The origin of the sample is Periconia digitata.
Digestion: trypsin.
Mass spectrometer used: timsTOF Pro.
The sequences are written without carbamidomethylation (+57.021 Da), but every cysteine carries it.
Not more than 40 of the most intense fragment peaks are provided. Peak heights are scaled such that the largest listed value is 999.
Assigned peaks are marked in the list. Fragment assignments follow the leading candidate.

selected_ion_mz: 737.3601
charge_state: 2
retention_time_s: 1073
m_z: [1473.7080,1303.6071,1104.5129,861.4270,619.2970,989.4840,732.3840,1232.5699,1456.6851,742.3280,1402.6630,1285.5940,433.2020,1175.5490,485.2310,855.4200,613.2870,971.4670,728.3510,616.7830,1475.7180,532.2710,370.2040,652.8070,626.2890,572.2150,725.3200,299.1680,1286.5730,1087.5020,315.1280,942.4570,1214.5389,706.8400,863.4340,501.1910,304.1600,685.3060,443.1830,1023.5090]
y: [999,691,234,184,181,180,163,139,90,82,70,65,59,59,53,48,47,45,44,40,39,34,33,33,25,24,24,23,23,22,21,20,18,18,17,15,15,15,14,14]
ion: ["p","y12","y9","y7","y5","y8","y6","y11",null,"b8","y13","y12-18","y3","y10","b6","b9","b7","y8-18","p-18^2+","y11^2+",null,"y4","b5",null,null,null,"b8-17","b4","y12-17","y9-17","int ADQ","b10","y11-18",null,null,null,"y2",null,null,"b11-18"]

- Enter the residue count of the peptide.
  Residue count: 14.

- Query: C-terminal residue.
  Arginine, i.e. R.

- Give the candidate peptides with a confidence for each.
  AVAGADQELSVEER
Conf.: near certain, 99%
Next best: none found

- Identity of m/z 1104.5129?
  It is y9 at m/z 1104.5129: the last 9 residues (DQELSVEER), charge 1+.

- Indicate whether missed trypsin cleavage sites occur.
  No, none.